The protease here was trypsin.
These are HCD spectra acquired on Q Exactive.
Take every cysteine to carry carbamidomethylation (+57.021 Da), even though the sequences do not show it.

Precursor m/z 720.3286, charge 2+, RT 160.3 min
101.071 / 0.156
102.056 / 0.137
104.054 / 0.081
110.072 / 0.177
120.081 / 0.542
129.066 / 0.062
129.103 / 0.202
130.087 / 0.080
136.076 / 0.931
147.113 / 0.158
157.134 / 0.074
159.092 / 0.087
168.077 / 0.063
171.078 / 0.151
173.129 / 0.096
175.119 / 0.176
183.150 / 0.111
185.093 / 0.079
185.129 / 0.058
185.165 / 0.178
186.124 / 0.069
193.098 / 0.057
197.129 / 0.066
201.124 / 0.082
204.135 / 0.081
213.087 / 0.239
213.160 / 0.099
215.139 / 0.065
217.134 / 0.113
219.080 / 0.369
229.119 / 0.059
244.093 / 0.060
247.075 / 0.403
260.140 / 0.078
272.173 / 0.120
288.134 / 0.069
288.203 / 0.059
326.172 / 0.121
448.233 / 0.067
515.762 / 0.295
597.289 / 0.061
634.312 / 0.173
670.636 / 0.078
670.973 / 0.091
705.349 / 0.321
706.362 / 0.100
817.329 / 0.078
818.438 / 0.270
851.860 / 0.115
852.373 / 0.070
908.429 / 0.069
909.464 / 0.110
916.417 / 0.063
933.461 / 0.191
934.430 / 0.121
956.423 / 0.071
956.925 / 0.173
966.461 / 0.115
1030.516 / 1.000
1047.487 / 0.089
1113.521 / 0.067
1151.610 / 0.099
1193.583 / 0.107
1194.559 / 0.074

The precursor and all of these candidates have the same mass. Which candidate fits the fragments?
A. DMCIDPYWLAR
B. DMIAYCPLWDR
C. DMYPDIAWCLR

(C)
Series b and y, matched ions: 4 for A, 4 for B and 12 for C.

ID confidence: secure
Annotation:
- 104.054: Imm-M
- 136.076: Imm-Y
- 157.134: int(IA-CO)
- 159.092: Imm-W
- 175.119: y1+
- 185.093: int(PD-CO)
- 185.129: int(IA)
- 201.124: int(DI-CO)
- 213.087: int(PD)
- 219.080: a2+
- 229.119: int(DI)
- 247.075: b2+
- 288.203: y2+
- 326.172: int(PDI)
- 448.233: y3+
- 515.762: y8++
- 597.289: y9++
- 634.312: y4+
- 705.349: y5+
- 818.438: y6+
- 933.461: y7+
- 1030.516: y8+
- 1193.583: y9+